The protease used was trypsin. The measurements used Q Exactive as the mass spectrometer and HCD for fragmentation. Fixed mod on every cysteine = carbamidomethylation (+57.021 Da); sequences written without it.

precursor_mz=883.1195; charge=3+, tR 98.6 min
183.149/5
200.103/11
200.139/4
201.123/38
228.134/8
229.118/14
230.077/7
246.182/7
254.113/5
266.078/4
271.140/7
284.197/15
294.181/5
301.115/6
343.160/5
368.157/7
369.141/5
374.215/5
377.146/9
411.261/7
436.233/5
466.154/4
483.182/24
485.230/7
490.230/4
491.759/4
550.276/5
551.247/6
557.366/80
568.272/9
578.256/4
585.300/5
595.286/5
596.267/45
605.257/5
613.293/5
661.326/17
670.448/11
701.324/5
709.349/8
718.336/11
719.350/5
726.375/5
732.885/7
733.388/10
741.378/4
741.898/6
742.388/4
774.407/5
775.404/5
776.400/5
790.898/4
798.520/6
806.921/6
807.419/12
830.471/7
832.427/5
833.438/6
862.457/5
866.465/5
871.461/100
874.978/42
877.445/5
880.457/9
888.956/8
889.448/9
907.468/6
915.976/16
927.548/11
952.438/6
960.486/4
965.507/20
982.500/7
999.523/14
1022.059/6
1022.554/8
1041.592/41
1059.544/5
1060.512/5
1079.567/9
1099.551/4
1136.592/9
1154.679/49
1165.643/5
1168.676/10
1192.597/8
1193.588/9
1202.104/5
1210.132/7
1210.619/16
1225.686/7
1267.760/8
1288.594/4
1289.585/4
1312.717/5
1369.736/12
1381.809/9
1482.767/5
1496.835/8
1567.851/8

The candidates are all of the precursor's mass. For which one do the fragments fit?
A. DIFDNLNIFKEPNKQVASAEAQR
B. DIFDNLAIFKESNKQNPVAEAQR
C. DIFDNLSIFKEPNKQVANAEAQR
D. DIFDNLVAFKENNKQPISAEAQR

DIFDNLVAFKENNKQPISAEAQR, candidate D. Matches among the b and y ions: 9 for A, 8 for B, 8 for C and 17 for D.

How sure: confident
Peak assignments: y3 at 374.215, y6 at 661.326, y7 at 774.407, y8 at 871.461, y8++ at 436.233, y9 at 999.523, y14++ at 806.921, y15++ at 880.457, y16++ at 915.976, y17++ at 965.507, y18++ at 1022.059, y20++ at 1136.592, y21++ at 1210.132, b2 at 229.118, b5 at 605.257, b6 at 718.336, b15++ at 888.956, y9-NH3 at 982.500, y9-NH3++ at 491.759, y16-NH3++ at 907.468, b6-NH3 at 701.324, a2 at 201.123, prec-NH3+++ at 877.445, LVA internal at 284.197, DNL internal at 343.160, FDN internal at 377.146, IFDN internal at 490.230, y18++ isotope at 1022.554
Probably mixed in: QAADNIINEQIPTLVK, 2+, precursor 883.99. Ions: b2 at 200.103, y2 at 246.182, b3 at 271.140, y5 at 557.366, b6 at 613.293, y6 at 670.448, b7 at 726.375, y8 at 927.548, y9 at 1041.592, y10 at 1154.679, y11 at 1267.760, y12 at 1381.809, y13 at 1496.835